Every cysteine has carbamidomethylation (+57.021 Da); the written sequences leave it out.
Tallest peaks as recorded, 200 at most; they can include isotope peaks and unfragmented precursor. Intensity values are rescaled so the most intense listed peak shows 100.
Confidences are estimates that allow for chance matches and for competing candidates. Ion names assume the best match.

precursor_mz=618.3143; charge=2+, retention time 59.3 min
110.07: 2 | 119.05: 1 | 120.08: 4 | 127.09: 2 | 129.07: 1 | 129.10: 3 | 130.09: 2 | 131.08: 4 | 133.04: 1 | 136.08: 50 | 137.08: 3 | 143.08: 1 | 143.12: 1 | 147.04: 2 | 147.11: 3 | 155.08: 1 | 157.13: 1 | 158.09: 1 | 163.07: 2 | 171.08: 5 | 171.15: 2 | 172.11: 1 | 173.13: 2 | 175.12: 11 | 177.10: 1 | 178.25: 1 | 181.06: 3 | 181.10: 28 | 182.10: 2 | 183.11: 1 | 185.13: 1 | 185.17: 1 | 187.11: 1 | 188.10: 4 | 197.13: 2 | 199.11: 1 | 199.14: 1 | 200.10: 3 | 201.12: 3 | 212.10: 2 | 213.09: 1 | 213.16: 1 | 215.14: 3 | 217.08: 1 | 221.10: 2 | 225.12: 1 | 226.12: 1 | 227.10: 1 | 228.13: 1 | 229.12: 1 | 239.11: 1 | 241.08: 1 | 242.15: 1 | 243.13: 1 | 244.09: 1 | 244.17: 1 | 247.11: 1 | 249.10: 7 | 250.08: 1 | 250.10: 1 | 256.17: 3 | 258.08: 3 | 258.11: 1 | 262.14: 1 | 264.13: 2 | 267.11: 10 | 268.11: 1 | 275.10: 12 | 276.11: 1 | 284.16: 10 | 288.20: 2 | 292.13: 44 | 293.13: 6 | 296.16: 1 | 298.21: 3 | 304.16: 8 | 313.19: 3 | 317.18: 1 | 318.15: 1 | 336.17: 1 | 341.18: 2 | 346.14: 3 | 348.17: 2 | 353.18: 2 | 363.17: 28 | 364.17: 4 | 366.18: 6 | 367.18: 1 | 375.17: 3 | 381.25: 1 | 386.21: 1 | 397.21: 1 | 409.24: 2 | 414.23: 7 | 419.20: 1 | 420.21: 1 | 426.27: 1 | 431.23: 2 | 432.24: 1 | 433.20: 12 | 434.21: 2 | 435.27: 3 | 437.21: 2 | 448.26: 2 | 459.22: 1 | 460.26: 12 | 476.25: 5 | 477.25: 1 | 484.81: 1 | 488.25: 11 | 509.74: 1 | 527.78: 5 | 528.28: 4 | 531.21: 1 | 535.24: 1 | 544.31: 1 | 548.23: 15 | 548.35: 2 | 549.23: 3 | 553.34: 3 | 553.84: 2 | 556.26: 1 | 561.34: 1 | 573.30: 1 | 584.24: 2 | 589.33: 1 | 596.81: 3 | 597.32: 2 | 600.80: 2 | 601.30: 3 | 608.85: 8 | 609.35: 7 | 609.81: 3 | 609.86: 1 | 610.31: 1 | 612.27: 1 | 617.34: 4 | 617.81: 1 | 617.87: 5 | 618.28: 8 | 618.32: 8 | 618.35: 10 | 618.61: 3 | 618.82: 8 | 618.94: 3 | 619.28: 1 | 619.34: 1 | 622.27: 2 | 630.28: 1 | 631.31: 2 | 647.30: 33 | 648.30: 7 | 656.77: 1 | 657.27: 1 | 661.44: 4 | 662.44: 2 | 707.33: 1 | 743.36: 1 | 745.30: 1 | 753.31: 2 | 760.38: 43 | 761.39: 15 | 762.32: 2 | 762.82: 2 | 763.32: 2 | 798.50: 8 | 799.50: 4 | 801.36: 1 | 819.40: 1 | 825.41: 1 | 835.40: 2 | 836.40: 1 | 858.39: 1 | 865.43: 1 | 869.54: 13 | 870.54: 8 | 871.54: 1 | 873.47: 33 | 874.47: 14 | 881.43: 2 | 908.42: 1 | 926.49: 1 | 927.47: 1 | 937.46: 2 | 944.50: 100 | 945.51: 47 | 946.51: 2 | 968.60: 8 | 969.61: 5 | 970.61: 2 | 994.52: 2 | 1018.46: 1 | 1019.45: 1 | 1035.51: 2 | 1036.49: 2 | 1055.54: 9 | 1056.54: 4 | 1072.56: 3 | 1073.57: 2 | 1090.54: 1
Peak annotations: imm Y at 136.08 | imm Y M+1 at 137.08 | int. AL-CO at 157.13 | y1-NH3 at 158.09 | int. QA-CO at 172.11 | y1 at 175.12 | int. AL at 185.13 | int. LV-CO at 185.17 | int. QA at 200.10 | int. LV at 213.16 | a2 at 264.13 | b2-NH3 at 275.10 | b2-NH3 M+1 at 276.11 | b2 at 292.13 | b2 M+1 at 293.13 | int. ALL at 298.21 | y2 at 304.16 | int. QAL at 313.19 | b3-NH3 at 346.14 | b3 at 363.17 | b3 M+1 at 364.17 | int. QALL at 426.27 | y3 at 433.20 | y3 M+1 at 434.21 | a4 at 448.26 | b4-NH3 at 459.22 | b4 at 476.25 | b4 M+1 at 477.25 | y9-H2O(2+) at 527.78 | y9-H2O(2+) M+1 at 528.28 | y4-NH3 at 531.21 | y4 at 548.23 | y4 M+1 at 549.23 | a5 at 561.34 | b5 at 589.33 | parent-NH3(2+) at 609.81 | parent-NH3(2+) M+1 at 610.31 | y5-NH3 at 630.28 | y5 at 647.30 | y5 M+1 at 648.30 | y6-NH3 at 743.36 | y6 at 760.38 | y6 M+1 at 761.39 | y7 at 873.47 | y7 M+1 at 874.47 | y8-H2O at 926.49 | y8-NH3 at 927.47 | y8 at 944.50 | y8 M+1 at 945.51 | y8 M+2 at 946.51 | y9-NH3 at 1055.54 | y9-NH3 M+1 at 1056.54 | y9 at 1072.56 | y9 M+1 at 1073.57
Putative IDs:
#1 YQALLVDEER (prob. 99%)
Monoisotopic mass: 1234.6194 Da; Precursor mass error: -4.3 ppm; Share of listed intensity explained: 58%; Cleavages seen: 9 of 9; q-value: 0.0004; Protein match: Semaphorin-3B (SEMA3B, Q13214); Protein's organism: Homo sapiens; Measured neutral mass: 1234.614 Da; Order not shown by the fragments: none

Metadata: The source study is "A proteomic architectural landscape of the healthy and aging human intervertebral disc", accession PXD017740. The biological material was derived from Homo sapiens. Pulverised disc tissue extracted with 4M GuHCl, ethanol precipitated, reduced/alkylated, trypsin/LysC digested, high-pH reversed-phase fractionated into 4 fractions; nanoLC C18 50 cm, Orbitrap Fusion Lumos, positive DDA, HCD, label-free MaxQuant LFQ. Peptides were produced with trypsin as the protease. Mass spectrometer Orbitrap Fusion Lumos, fragmentation HCD.